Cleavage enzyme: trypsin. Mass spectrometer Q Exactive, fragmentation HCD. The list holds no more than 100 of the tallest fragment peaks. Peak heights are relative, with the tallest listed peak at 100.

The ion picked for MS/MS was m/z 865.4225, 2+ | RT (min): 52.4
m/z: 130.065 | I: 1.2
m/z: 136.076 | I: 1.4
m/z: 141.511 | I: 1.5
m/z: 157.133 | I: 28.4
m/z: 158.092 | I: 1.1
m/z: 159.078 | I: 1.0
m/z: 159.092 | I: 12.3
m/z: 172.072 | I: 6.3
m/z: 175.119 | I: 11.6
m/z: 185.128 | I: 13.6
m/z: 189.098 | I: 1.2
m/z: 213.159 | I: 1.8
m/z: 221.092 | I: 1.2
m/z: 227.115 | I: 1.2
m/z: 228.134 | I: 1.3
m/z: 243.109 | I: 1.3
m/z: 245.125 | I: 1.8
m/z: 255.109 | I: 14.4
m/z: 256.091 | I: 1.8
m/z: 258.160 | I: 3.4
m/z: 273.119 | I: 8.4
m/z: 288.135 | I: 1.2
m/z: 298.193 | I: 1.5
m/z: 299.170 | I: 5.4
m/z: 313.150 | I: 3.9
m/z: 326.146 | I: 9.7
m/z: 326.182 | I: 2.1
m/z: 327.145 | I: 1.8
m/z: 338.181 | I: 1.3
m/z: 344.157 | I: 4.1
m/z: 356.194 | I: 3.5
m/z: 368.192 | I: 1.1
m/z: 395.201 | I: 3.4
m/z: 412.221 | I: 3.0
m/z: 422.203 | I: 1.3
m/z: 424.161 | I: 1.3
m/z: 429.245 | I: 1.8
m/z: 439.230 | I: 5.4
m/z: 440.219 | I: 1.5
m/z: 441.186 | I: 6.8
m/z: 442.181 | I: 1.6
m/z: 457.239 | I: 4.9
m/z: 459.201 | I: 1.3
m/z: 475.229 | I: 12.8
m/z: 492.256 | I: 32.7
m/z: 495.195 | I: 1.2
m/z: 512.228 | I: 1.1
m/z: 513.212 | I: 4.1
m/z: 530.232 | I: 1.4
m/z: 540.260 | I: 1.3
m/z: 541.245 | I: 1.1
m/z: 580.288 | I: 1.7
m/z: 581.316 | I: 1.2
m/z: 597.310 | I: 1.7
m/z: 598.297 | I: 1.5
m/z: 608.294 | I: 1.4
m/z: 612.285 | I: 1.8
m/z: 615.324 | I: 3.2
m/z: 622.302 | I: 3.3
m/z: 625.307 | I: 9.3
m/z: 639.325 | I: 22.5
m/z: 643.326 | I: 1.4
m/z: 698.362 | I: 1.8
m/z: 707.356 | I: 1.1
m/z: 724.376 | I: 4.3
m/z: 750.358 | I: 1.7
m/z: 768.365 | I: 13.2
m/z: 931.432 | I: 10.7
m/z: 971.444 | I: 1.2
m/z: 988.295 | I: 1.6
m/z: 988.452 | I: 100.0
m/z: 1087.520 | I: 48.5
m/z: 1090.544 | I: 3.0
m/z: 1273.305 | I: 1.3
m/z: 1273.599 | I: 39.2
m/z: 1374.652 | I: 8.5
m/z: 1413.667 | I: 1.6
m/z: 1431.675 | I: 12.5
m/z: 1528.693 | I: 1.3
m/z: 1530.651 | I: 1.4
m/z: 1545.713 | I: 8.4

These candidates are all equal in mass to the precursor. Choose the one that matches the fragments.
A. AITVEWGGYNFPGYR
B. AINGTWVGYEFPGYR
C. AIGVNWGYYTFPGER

Answer: B (AINGTWVGYEFPGYR).

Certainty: 99%
Peak identities: Y immonium at 136.076, a2 at 157.133, y1-NH3 at 158.092, int. GT at 159.078, W immonium at 159.092, int. NG at 172.072, y1 at 175.119, b2 at 185.128, int. GY at 221.092, int. IN at 228.134, int. NGT-H2O at 255.109, int. NGT at 273.119, int. TW at 288.135, b3 at 299.170, y2 at 338.181, b4 at 356.194, y3 at 395.201, a5 at 429.245, b5-H2O at 439.230, b5-NH3 at 440.219, b5 at 457.239, int. NGTW at 459.201, y4-NH3 at 475.229, y4 at 492.256, a6 at 615.324, y5-NH3 at 622.302, b6-H2O at 625.307, y5 at 639.325, b6 at 643.326, b7-H2O at 724.376, y6-H2O at 750.358, y6 at 768.365, y7 at 931.432, y8 at 988.452, y9 at 1087.520, y10 at 1273.599, y11 at 1374.652, y12-H2O at 1413.667, y12 at 1431.675, y13-NH3 at 1528.693, y13 at 1545.713